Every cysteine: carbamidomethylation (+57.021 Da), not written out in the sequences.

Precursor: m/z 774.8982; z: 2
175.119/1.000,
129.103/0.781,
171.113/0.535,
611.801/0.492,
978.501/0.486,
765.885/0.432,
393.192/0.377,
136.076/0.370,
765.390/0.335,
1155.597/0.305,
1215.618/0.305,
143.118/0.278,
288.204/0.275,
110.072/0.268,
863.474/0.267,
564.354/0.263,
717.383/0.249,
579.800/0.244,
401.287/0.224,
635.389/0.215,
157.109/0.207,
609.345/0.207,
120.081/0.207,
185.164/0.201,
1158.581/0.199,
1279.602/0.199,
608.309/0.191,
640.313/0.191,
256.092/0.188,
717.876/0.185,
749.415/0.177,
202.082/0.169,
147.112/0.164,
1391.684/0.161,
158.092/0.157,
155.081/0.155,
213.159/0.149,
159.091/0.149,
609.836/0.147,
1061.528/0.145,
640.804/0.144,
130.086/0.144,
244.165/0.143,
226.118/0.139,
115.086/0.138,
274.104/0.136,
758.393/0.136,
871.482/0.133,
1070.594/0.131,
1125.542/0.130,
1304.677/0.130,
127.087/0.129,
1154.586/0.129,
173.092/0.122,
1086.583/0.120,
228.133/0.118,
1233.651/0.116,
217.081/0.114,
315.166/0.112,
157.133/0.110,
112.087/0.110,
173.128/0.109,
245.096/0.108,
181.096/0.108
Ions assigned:
175.119  y1 +R
288.204  y2 +L
401.287  y3 +L
564.354  y4 +Y
635.389  y5 +A
863.474  y7 +NN
978.501  y8 +D
1125.542  y9 +M(+15.99)
611.801  y10 2+ +P
1279.602  y11 +G
640.313  y11 2+
171.113  b2 +VA
157.109  y1-H2O
158.092  y1-NH3
579.800  y10-CH4SO 2+
1215.618  y11-CH4SO
608.309  y11-CH4SO 2+
143.118  a2
765.885  p-H2O 2+
228.133  int. AVG
112.087  imm R-NH3
136.076  imm Y
Suggested sequence: VAVGPM(+15.99)DNNAYLLR, 99%
PTMs: oxidation on M6 | Chemical formula: C67H109N19O21S | Error: +3.4 ppm | Explained intensity: 47% | Bonds covered: 11 of 13 | Taxon: Streptomyces peucetius | Order taken from the database: V1-A2

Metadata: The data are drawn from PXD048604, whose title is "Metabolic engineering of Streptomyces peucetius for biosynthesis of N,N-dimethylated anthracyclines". Sample species: Streptomyces peucetius subsp. caesius. The protease here was trypsin. Acquired on Q Exactive HF with HCD.